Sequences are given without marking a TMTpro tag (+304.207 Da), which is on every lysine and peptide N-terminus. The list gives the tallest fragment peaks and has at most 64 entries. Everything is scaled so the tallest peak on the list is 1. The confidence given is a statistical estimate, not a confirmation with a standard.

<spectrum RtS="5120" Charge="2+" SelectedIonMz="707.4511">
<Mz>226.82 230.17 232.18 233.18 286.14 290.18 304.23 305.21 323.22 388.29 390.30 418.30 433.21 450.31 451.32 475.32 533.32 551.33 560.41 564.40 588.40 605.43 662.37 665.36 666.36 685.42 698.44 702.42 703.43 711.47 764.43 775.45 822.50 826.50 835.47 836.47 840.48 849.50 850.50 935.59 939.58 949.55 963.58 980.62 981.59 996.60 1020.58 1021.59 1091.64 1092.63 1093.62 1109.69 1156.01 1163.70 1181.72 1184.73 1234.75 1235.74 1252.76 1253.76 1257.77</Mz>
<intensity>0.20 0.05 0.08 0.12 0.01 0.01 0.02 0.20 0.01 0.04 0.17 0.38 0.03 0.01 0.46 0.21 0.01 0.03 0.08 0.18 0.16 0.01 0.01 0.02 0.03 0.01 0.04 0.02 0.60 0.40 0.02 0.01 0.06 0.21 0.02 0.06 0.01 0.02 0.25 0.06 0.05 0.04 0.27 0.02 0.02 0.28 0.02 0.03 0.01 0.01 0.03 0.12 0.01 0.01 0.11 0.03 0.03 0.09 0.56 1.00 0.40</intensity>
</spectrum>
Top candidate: LGIDFLK
Certainty: likely, 75%
Lower-ranked matches: LGLDFIK [long shot, 20%]
Leucine and isoleucine cannot be told apart here.
Neutral mass: 1412.888 Da
Peaks accounted for, taking the likeliest candidate:
- GID internal, 286.14
- whole tag, 305.21
- a1, 390.30
- b1, 418.30
- GIDF internal, 433.21
- y1, 451.32
- b2, 475.32
- a3, 560.41
- y2, 564.40
- b3, 588.40
- b4-H2O, 685.42
- p-H2O++, 698.44
- b4, 703.43
- y3, 711.47
- a5, 822.50
- y4, 826.50
- b5, 850.50
- a6, 935.59
- y5, 939.58
- b6, 963.58
- y6, 996.60

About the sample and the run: Protein digestion was performed with trypsin. Acquisition instrument: Orbitrap Fusion Lumos.